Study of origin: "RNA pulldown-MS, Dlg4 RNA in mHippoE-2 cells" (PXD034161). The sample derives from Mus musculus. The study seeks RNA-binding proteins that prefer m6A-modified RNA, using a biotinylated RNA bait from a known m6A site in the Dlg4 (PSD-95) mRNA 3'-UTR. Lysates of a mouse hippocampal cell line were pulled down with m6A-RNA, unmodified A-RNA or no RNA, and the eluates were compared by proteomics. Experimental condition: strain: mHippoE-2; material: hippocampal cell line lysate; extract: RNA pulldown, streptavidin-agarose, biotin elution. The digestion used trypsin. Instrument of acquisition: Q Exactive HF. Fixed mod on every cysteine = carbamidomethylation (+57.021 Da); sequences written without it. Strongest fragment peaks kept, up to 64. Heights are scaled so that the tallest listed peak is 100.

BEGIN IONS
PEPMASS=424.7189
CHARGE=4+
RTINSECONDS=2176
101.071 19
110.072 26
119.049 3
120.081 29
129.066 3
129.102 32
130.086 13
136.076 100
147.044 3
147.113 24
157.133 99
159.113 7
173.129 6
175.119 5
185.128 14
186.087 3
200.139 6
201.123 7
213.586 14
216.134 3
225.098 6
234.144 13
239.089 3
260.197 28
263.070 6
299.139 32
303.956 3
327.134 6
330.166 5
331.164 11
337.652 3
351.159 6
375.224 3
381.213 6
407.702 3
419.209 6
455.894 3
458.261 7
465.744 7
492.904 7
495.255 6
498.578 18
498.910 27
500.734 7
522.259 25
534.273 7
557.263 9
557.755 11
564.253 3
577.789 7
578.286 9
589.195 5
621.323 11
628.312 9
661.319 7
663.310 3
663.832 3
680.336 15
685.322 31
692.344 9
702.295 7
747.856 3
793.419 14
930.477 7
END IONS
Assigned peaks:
147.11  y1+
234.14  y2+
381.21  y3+
495.26  y4+
680.34  y6+
793.42  y7+
930.48  y8+
465.74  y8++
534.27  y9++
577.79  y10++
628.31  y11++
419.21  y11+++
663.83  y12++
692.34  y13++
185.13  b2+
129.10  y1-H2O+
130.09  y1-NH3+
216.13  y2-H2O+
663.31  y6-NH3+
747.86  y14-NH3++
157.13  a2+
101.07  immonium Q
110.07  immonium H
120.08  immonium F
578.29  y10++ isotope
Peptide call: AIQGATSHHLGQNFSK
P(correct): 99%
Could also be: none found
Modified residues: none
Elemental formula: C73H114N24O23
Monoisotopic mass: 1694.8489 Da
Protein's organism: Mus musculus